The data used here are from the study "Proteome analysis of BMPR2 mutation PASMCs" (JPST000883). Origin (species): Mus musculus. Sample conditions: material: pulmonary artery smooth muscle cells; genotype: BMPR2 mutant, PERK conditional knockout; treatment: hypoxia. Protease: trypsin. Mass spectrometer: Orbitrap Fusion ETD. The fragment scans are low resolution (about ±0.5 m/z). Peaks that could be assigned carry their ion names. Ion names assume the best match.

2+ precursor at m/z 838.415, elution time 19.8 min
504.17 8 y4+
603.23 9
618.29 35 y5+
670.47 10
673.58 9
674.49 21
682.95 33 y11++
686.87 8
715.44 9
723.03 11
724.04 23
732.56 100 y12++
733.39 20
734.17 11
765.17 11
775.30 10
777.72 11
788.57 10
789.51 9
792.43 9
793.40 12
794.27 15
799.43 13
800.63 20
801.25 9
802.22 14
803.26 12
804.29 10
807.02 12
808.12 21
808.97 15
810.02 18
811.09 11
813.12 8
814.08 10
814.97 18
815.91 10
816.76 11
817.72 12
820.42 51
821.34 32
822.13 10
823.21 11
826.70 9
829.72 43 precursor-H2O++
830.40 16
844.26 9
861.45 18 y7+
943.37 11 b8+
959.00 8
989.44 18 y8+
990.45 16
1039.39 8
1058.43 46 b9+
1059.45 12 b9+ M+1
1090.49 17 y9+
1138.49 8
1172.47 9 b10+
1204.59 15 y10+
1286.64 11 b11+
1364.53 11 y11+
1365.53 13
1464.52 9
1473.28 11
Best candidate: VIVC[Carbamidomethyl]NTKQDNNWGK - firm
Calculated mass: 1674.8148 Da
Cleavages seen: 10 of 13
Source protein: Galectin-3 (Lgals3, P16110)
Precursor neutral mass: 1674.815 Da
Residues whose order the peaks leave open: V1-I2, W12-K14